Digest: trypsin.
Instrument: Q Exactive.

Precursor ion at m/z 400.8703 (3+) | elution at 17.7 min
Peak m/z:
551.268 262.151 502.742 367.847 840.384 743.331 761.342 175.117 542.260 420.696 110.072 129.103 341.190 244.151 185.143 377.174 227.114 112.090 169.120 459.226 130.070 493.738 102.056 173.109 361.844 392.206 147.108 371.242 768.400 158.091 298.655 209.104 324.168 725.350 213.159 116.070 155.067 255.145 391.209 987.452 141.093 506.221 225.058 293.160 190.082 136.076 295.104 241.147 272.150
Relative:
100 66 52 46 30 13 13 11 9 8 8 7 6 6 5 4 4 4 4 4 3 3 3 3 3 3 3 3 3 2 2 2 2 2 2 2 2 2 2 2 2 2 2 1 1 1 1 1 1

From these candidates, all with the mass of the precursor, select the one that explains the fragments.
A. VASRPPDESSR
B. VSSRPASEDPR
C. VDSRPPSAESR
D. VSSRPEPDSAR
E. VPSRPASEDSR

E, i.e. VPSRPASEDSR.

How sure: 0.99
Ion assignments:
y10²⁺: 551.27
y2: 262.15
y9²⁺: 502.74
y10³⁺: 367.85
y7-H2O: 743.33
y7: 761.34
y1: 175.12
y10-H2O²⁺: 542.26
y3: 377.17
y8²⁺: 459.23
y9-H2O²⁺: 493.74
imm. E: 102.06
y1-NH3: 158.09
y9-NH3: 987.45
y4: 506.22